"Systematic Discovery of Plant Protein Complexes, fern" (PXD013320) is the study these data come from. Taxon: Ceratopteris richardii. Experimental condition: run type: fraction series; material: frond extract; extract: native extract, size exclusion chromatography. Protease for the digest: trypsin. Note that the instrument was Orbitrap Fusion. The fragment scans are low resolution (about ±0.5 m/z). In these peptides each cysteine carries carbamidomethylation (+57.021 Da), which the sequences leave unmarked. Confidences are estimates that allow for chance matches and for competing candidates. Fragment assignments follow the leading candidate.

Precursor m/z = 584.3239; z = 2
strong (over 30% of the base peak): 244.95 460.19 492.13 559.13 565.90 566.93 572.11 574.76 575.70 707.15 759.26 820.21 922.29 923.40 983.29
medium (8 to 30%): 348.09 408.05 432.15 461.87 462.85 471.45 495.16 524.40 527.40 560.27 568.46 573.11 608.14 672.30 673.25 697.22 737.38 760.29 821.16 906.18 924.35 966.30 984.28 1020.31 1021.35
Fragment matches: 983.29 is y8, 492.13 is y8^2, 820.21 is y7, 495.16 is b4, 673.25 is y6, 608.14 is b5, 984.28 is y8 isotope, 432.15 is y4, 906.18 is b8, 348.09 is b3, 966.30 is y8-NH3, 821.16 is y7 isotope
Possible identities:
* ALYFIQIGDK (confidence 99%)
Formula: C56H86N12O15
Theoretical neutral mass: 1166.6336 Da
Precursor error: -0.3 ppm
Bond coverage: 6 of 9
Source protein: 26S proteasome regulatory subunit RPN7 (KP509_15G063400, A0A8T2T925)
Location: 105-114
Neutral mass: 1166.633 Da
Order not shown by the fragments: A1-L2, I7-G8, D9-K10